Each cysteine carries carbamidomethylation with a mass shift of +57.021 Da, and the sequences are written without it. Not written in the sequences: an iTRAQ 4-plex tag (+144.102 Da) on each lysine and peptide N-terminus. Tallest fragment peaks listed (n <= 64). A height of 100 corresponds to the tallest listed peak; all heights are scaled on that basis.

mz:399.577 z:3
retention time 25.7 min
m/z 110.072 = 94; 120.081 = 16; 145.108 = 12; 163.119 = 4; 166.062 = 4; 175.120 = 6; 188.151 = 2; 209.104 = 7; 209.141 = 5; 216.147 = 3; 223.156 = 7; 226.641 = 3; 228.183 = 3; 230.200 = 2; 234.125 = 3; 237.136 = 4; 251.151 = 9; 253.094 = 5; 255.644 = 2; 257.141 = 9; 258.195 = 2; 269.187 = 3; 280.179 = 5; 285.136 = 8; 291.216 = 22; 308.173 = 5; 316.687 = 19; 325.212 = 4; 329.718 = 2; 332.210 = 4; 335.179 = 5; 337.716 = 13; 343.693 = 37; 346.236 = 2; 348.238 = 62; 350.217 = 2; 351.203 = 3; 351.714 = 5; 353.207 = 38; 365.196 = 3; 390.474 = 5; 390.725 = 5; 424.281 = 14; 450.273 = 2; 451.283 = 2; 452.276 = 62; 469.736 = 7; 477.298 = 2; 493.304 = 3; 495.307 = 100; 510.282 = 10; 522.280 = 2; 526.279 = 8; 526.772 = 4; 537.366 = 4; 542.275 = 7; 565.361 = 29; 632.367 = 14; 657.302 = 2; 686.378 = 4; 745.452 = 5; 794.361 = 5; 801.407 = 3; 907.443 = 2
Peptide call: AHVLHFGK, probability 99%
Mods: only the fixed ones
Molecular formula: C51[13C]6H89N15[15N]2O11
Calculated monoisotopic mass: 1195.7069 Da
Matched intensity: 75%
Cleavages seen: 7 of 7
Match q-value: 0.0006
Order taken from the database: none
Annotation:
* 110.072 = immonium H
* 120.081 = immonium F
* 145.108 = whole tag
* 188.151 = a1
* 209.141 = int HV-CO
* 216.147 = b1
* 223.156 = int LH-CO
* 226.641 = b3++
* 237.136 = int HV
* 251.151 = int LH
* 257.141 = int HF-CO
* 285.136 = int HF
* 291.216 = y1
* 308.173 = y4-NH3++
* 316.687 = y4++
* 325.212 = a2
* 348.238 = y2
* 350.217 = int HVL
* 351.714 = b5++
* 353.207 = b2
* 424.281 = a3
* 452.276 = b3
* 477.298 = y3-H2O
* 495.307 = y3
* 537.366 = a4
* 565.361 = b4
* 632.367 = y4
* 745.452 = y5

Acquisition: Derived from Homo sapiens. Experimental condition: strain: HCT116; material: cells; health: colorectal cancer; itraq mix: metastatic clone (116, 117) vs non-metastatic parent clone (114, 115). The digesting enzyme was trypsin. The instrument used was LTQ Orbitrap Velos.